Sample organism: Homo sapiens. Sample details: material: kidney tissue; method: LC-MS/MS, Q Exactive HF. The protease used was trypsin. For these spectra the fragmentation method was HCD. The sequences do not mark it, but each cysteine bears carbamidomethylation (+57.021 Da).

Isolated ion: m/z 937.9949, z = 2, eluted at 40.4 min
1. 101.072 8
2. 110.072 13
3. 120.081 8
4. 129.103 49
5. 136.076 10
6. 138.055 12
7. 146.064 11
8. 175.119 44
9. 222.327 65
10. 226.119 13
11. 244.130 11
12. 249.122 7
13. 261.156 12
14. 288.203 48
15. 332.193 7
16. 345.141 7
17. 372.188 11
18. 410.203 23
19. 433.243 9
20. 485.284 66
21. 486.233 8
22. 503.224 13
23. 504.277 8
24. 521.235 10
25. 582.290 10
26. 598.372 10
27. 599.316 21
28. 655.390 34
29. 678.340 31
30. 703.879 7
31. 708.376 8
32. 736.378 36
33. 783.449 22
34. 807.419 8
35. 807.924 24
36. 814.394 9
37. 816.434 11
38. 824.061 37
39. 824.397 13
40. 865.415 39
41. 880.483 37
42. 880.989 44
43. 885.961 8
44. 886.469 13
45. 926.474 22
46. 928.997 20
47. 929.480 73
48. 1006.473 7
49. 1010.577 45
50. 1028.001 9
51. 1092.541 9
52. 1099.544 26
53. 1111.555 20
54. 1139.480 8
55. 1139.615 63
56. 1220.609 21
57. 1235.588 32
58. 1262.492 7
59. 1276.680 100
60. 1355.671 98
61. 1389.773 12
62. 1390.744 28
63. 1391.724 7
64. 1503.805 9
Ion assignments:
- y_1+, 175.119
- y_5+, 485.284
- y_6+, 598.372
- y_7+, 655.390
- y_8+, 783.449
- y_10+, 1010.577
- y_11+, 1139.615
- y_12+, 1276.680
- y_13+, 1389.773
- y_14+, 1503.805
- y_15++, 816.434
- y_16++, 880.483
- b_2+, 244.130
- b_3+, 372.188
- b_4+, 486.233
- b_5+, 599.316
- b_6+, 736.378
- b_7+, 865.415
- b_9+, 1092.541
- b_10+, 1220.609
- y_15-NH3++, 807.924
- b_2-H2O+, 226.119
- b_5-NH3+, 582.290
- a_6+, 708.376
- precursor-H2O++, 928.997
- precursor-NH3++, 929.480
- imm Q, 101.072
- imm H, 110.072
- y_16++ M+1, 880.989
Rank 1: DKQNLHENLQGLGPGVR, 0.99
Modified residues: none
Calculated monoisotopic mass: 1873.9759 Da
Mass error: -0.3 ppm
Explained intensity: 54%
Bond coverage: 12 of 16